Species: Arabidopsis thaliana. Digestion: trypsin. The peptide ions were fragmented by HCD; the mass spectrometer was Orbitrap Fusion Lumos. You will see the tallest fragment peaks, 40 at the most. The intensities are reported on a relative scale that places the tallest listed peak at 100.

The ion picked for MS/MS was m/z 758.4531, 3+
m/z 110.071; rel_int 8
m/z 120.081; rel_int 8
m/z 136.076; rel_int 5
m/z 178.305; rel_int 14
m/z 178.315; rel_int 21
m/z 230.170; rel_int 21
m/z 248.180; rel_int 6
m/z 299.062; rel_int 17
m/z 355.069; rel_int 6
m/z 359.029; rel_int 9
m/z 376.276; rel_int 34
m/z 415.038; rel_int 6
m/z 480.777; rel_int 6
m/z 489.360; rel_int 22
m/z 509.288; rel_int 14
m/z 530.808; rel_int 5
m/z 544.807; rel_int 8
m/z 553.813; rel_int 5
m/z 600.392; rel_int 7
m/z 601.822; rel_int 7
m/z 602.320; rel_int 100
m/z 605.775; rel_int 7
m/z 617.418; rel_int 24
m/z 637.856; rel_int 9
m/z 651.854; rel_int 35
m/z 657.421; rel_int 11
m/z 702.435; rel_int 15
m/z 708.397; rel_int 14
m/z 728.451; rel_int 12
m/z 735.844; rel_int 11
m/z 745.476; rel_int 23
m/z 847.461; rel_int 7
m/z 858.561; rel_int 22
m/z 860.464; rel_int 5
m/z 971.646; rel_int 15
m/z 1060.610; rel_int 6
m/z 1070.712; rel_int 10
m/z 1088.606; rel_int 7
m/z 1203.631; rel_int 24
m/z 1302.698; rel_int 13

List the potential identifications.
(tmt)-RAEGGFLGADVILQQLK(tmt)
Chance of being right: 99%

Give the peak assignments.
immonium F = 120.081; tag ion = 230.170; y1 = 376.276; b7 2+ = 480.777; y2 = 489.360; b8 2+ = 509.288; b9 2+ = 544.807; y3-NH3 = 600.392; b10 2+ = 602.320; y3 = 617.418; b11 2+ = 651.854; b12 2+ = 708.397; y4-NH3 = 728.451; y4 = 745.476; b6 = 847.461; y5 = 858.561; y6 = 971.646; a9 = 1060.610; y7 = 1070.712; b9 = 1088.606; b10 = 1203.631; b11 = 1302.698

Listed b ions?
b6, b7, b8, b9, b10, b11 and b12.

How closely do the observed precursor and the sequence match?
From the calculated m/z, 758.4509, an error of +2.9 ppm follows.